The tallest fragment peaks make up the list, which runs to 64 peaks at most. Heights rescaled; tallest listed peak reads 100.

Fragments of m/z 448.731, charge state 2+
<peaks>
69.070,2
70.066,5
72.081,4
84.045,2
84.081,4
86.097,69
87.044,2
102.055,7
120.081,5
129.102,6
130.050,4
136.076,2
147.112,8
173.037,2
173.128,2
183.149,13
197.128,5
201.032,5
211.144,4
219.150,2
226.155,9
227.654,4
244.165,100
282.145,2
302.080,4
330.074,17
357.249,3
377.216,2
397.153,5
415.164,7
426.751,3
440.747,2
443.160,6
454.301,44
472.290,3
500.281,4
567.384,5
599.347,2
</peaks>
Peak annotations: imm. P at 70.07, imm. E-18 at 84.05, imm. K-17 at 84.08, imm. L/I at 86.10, imm. E at 102.06, y_1-18 at 129.10, y_1 at 147.11, a_2 at 173.04, int(IP-28) at 183.15, b_2 at 201.03, int(IP) at 211.14, y_2-18 at 226.16, y_4^2+ at 227.65, y_2 at 244.17, a_3 at 302.08, b_3 at 330.07, y_3 at 357.25, a_4 at 415.16, b_4 at 443.16, y_4 at 454.30, y_5 at 567.38
Possible peptides:
- C(pyrocam)GEIPIPK: moderate

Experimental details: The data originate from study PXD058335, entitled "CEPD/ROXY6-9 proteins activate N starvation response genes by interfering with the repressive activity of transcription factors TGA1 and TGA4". The biological material was derived from Arabidopsis thaliana. Sample details: strain: Col-0; material: root; treatment: biotin 150 µM, 1 h; extract: streptavidin pull-down of biotinylated proteins. Proteins were subjected to digestion with trypsin. Instrument of acquisition: Q Exactive HF. These are deconvoluted peaks, so an ion of higher charge, the precursor included, can appear at its 1+ m/z.